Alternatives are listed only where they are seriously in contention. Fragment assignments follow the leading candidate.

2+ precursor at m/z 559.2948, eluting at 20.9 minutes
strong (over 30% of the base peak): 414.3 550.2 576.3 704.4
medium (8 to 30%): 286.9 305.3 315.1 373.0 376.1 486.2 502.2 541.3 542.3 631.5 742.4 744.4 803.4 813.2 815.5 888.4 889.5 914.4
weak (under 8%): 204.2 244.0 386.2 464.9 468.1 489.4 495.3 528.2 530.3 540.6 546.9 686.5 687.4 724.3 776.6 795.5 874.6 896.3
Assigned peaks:
204.2,y2 +GK
305.3,y3 +T
376.1,y4 +A
489.4,y5 +L
576.3,y6 +S
704.4,y7 +Q
803.4,y8 +V
874.6,y9 +A
495.3,y10²⁺ +D
244.0,b3 +GAD
315.1,b4 +A
414.3,b5 +V
542.3,b6 +Q
742.4,b8 +SL
813.2,b9 +A
914.4,b10 +T
686.5,y7-H2O
687.4,y7-NH3
724.3,b8-H2O
795.5,b9-H2O
896.3,b10-H2O
386.2,a5
550.2,precursor-H2O²⁺
Rank 1: GADAVQSLATGK (confidence 0.99)
Calculated mass: 1116.5775 Da; Share of listed intensity explained: 73%; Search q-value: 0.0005; From protein: Arginine-binding extracellular protein ArtP (artP, A0A136WFD9); Protein's organism: Anaerotignum neopropionicum; Observed mass: 1116.575 Da

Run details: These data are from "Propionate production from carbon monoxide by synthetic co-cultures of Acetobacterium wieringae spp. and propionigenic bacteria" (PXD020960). Species listed for the study: Acetobacterium wieringae and Anaerotignum neopropionicum DSM 3847. Conditions of this sample: strain: Acetobacterium wieringae strain JM + Anaerotignum neopropionicum DSM 3847; material: cell pellet; treatment: carbon monoxide with 20 mM acetate; medium: basal medium with 1 mM formate, 0.1 g/L yeast extract, 20 mM acetate, CO/N2/CO2 (50:30:20) headspace; time: day 15; extract: SDS lysate, in-gel trypsin digest; fraction: gel slice 3. Peptides were produced with trypsin as the protease. Spectra from LTQ Orbitrap, fragmentation method CID. Fragment tolerance: 0.5 m/z.